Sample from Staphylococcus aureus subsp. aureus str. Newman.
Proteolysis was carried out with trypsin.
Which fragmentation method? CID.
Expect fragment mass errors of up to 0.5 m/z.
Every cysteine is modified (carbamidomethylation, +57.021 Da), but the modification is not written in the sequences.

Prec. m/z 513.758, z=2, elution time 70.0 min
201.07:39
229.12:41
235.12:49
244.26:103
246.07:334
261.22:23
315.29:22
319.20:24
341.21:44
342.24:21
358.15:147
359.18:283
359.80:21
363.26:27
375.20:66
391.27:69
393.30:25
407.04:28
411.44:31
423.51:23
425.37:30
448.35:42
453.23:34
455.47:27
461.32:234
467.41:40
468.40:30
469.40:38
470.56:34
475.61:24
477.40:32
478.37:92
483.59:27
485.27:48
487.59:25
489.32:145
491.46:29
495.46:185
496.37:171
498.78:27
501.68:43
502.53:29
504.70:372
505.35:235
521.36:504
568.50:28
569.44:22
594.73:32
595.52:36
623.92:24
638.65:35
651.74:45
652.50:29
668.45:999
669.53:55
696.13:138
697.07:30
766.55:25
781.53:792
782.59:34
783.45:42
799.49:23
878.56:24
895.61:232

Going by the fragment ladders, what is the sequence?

A precursor at m/z 513.758 with charge 2+ means a neutral mass of 1025.501 Da.

y series, C-terminal residue first, counted from water plus a proton (19.018):
y2 244.26: +225.24 = a gap that may be K/Q + P (this step gives no order)
y3 358.15: +113.89 = N
y4 521.36: +163.21 = Y
y5 668.45: +147.09 = F
y6 781.53: +113.08 = L/I
y7 895.61: +114.08 = N
Subtract the last y ion from the whole peptide (MH+): 130.90 = M

In the b series, reading runs from the N-terminus and begins at a proton (1.007):
b2 246.07: +245.06 = a gap that may be M + N (this step gives no order)
b3 359.18: +113.11 = L/I
b? 783.45: +424.27 = a gap of unknown composition
Mass difference, last b ion to MH+ minus H2O: 225.05 = a gap that may be K/Q + P (this step gives no order)

These singly charged ions give only part of the sequence: MNLFYN<225.24>. I and L are not distinguished.

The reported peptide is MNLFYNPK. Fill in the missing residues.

- PK: calculated 225.148, observed 225.24
Whole peptide: calculated 1025.500 Da, measured 1025.501.

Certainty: near certain
Interpreted peaks:
y2: 244.26
y3: 358.15
y4: 521.36
y5: 668.45
y6: 781.53
y7: 895.61
b2: 246.07
b3: 359.18
b6: 783.45
y7-NH3: 878.56
b2-NH3: 229.12
b4-NH3: 489.32
a4: 478.37
p-H2O^2: 504.70
y6 isotope: 782.59